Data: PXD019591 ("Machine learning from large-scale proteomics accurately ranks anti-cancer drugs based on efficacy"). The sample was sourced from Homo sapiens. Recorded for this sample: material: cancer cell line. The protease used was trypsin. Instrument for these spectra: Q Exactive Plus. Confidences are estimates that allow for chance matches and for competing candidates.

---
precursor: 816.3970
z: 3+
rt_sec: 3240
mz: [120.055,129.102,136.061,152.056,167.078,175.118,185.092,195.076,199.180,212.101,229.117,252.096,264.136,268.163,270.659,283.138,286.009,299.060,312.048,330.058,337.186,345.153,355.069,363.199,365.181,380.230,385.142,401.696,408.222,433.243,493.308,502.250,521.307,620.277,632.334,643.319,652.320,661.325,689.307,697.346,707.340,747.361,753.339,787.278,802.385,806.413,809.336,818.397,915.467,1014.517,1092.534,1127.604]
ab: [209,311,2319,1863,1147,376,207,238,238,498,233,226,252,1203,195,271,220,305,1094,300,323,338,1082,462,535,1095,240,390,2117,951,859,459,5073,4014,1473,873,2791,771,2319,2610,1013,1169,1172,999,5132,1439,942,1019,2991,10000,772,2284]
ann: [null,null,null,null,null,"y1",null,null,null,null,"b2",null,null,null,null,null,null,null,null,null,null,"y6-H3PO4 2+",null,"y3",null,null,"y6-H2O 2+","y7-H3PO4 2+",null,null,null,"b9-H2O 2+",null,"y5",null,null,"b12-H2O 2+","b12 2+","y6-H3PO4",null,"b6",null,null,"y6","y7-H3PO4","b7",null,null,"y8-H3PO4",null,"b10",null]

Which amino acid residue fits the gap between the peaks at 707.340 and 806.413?
The distance between the peaks is 99.073, which fits the residue mass of valine (V), 99.068.

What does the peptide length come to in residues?
The peptide has 21 residues.

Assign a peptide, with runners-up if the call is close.
VENNHLVQSAQTLLLS[Phospho]PC[Carbamidomethyl]TSR
Posterior probability: 99%
Could also be: none found